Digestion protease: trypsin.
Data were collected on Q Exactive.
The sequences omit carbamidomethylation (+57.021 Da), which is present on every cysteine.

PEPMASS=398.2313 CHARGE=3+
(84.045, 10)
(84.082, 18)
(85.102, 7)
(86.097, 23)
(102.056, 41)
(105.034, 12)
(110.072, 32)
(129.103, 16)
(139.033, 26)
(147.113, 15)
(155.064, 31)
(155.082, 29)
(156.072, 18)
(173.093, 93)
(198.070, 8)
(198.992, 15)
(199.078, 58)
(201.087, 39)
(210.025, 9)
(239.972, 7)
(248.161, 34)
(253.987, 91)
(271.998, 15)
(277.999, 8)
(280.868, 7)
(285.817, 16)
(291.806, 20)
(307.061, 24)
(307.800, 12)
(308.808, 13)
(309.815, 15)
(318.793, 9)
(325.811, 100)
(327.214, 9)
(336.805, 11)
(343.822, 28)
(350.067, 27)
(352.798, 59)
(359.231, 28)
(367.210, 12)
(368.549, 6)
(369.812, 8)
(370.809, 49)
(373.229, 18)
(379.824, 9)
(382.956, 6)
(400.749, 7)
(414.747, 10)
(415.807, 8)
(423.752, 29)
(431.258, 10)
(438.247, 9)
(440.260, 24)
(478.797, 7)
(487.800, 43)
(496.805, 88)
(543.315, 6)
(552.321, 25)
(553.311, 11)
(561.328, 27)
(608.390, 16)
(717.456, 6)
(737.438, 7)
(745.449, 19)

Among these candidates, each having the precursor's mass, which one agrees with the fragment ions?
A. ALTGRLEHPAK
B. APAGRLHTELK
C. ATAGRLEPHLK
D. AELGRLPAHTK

Result: D, AELGRLPAHTK.

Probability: 0.99
Labelled peaks:
  147.11 y(1)
  248.16 y(2)
  553.31 y(5)
  440.26 y(8)^2
  496.81 y(9)^2
  561.33 y(10)^2
  201.09 b(2)
  737.44 b(7)
  129.10 y(1)-H2O
  367.21 y(3)-H2O
  438.25 y(4)-H2O
  431.26 y(8)-H2O^2
  487.80 y(9)-H2O^2
  552.32 y(10)-H2O^2
  173.09 a(2)
  327.21 int. LGR
  84.05 immonium E-H2O
  84.08 immonium K-NH3
  86.10 immonium L/I
  102.06 immonium E
  110.07 immonium H